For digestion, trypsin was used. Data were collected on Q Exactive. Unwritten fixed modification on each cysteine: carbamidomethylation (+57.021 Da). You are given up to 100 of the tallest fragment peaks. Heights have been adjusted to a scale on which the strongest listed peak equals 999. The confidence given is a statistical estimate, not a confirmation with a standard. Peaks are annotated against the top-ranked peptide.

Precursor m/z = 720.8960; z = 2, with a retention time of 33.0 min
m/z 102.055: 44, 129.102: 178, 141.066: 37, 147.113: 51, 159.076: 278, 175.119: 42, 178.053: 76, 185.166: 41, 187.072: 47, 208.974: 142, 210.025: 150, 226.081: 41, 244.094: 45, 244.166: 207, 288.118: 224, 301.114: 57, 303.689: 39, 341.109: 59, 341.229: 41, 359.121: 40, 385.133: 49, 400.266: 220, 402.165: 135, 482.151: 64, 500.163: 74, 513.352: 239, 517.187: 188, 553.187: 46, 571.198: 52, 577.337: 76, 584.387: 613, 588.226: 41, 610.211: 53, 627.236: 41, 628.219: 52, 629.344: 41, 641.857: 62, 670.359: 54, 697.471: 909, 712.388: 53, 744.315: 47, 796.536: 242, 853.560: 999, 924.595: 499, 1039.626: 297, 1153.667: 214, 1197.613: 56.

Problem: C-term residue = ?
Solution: Lysine (K).

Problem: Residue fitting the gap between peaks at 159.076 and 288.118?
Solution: The residue matching the gap of 129.042 is glutamate (E), residue mass 129.043.

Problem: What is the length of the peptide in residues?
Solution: The peptide has 14 residues.

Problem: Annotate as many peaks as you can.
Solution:
- 147.113: y1
- 244.166: y2
- 400.266: y3
- 513.352: y4
- 584.387: y5
- 697.471: y6
- 796.536: y7
- 853.560: y8
- 924.595: y9
- 1039.626: y10
- 1153.667: y11
- 577.337: y11(2+)
- 641.857: y12(2+)
- 159.076: b2
- 288.118: b3
- 402.165: b4
- 517.187: b5
- 588.226: b6
- 744.315: b8
- 1197.613: b12
- 129.102: y1-18
- 141.066: b2-18
- 385.133: b4-17
- 500.163: b5-17
- 571.198: b6-17
- 627.236: b7-18
- 628.219: b7-17
- 187.072: internal-GE
- 226.081: internal-EN-18
- 244.094: internal-EN
- 301.114: internal-GEN
- 341.109: internal-END-18
- 341.229: internal-ALR
- 359.121: internal-END
- 102.055: immonium E

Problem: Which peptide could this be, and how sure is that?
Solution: TGENDAGVIALRPK
Confidence: confident

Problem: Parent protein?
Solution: CRP/FNR family transcriptional regulator (RAM_07710, A0A9R0U6W2), residues 399 to 412 (shared; other genes: 1).

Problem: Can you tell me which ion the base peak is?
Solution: The peak at m/z 853.560 belongs to y8, i.e. the last 8 residues (GVIALRPK), charge 1+.

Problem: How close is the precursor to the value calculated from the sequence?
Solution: The mass error is +2.9 ppm, as the calculated m/z is 720.8939.